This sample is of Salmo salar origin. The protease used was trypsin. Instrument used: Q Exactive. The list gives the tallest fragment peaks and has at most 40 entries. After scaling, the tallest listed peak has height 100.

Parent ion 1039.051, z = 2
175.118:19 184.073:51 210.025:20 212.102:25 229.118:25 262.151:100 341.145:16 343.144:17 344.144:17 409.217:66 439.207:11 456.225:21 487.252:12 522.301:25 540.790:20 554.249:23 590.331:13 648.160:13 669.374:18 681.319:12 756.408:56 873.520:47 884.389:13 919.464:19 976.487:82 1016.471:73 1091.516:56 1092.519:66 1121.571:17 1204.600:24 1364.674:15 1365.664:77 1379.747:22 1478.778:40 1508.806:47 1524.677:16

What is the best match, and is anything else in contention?
NPMLIEYETLPIFELVR [0.99]

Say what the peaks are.
- y1, 175.118
- y7, 873.520
- y11, 1379.747
- y12, 1508.806
- b2, 212.102
- b3, 343.144
- b4, 456.225
- b9, 1091.516
- b10, 1204.600
- b4-NH3, 439.207
- b6-NH3, 681.319
- int(PIFE), 487.252
- b9 iso1, 1092.519

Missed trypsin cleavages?
None were missed.

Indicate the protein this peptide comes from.
Complement component C8 alpha chain (c8a, A0A1S3LZ65), residues 484 to 500.

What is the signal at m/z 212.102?
m/z: 212.102 | Ion: b2 | Description: the first 2 residues (NP), charge 1+